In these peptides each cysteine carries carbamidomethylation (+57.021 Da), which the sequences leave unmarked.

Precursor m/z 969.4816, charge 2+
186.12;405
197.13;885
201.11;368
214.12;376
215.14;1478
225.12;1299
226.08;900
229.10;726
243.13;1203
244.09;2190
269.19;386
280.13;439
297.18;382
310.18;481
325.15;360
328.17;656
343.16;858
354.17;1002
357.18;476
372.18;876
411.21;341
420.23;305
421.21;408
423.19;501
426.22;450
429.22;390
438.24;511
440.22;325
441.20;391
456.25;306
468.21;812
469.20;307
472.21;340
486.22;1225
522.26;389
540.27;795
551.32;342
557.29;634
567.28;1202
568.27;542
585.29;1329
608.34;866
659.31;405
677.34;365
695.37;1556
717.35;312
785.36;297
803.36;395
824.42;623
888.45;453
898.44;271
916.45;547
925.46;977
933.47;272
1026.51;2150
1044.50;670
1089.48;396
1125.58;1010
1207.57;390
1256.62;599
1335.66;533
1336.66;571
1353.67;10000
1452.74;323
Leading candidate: ELENVPMVTTESGLQYK (99%)
Modifications: none
Calculated monoisotopic mass: 1936.9452 Da
Precursor error: +1.8 ppm
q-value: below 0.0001
Observed mass: 1936.949 Da
Peak identities:
1353.67: y12
244.09: int EN
1026.51: y9
695.37: y6
215.14: a2
585.29: b5
225.12: b2-18
486.22: b4
243.13: b2
567.28: b5-18
1125.58: y10
354.17: b3-18
925.46: y8
226.08: int EN-18
197.13: int VP
372.18: b3
608.34: y5
343.16: int ENV
468.21: b4-18
229.10: int PM
328.17: int VPM
557.29: a5
824.42: y7
1256.62: y11
1336.66: y12-17
1335.66: y12-18
438.24: y3
310.18: y2
357.18: int LEN
421.21: y3-17
186.12: int NV-28
659.31: int PMVTTE
429.22: int PMVT
214.12: int NV
201.11: int PM-28
677.34: y12^2
325.15: int ENV-18
551.32: y4
440.22: int ENVP
1452.74: y13
456.25: int LENV
420.23: y3-18

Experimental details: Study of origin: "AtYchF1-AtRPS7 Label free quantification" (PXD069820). This one is from Arabidopsis thaliana. Sample conditions: material: whole seedlings; time: 11 days old. Enzymatic digestion was performed using trypsin. Mass spectrometer: Orbitrap Fusion Lumos. Fragmentation method: HCD.